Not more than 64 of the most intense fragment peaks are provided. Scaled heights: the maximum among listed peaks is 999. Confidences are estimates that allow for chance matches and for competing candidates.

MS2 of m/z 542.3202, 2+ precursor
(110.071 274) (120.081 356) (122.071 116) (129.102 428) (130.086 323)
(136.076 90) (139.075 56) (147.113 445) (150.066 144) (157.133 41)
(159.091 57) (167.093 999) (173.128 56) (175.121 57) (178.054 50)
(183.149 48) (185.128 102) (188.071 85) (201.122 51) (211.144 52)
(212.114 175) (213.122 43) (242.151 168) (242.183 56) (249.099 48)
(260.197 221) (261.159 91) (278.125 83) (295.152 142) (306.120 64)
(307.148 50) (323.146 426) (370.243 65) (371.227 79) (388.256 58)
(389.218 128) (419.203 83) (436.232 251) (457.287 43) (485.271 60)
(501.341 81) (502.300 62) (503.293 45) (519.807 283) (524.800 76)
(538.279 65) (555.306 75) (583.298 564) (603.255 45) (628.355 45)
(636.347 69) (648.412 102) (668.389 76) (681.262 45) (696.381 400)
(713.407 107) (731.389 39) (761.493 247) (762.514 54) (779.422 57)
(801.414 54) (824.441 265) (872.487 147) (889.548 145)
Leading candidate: (+57.02)-HQLFLQLK
Match probability: 80%
Runners-up: H(+57.02)QLFLQLK (10%)
These differ only in where the modification sits.
Organism: Mus musculus
Assignments (best match): immonium H at 110.07, immonium F at 120.08, y1-H2O at 129.10, y1-NH3 at 130.09, y1 at 147.11, a1 at 167.09, QL internal at 242.15, y2 at 260.20, LF internal at 261.16, a2 at 295.15, b2-NH3 at 306.12, b2 at 323.15, y3-H2O at 370.24, y3-NH3 at 371.23, y3 at 388.26, QLF internal at 389.22, b3-NH3 at 419.20, b3 at 436.23, y4 at 501.34, QLFL internal at 502.30, a4 at 555.31, b4 at 583.30, y5 at 648.41, a5 at 668.39, b5 at 696.38, y6 at 761.49, b6 at 824.44, y7 at 889.55

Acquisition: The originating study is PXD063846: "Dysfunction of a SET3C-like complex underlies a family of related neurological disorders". In terms of species, the sample is from Mus musculus. Sample details: strain: Flp-In T-REx 293; material: cells; genotype: TBLR1 knockout; treatment: bait: wild-type TBLR1-mCherry. The digestion used trypsin. The fragmentation method was HCD.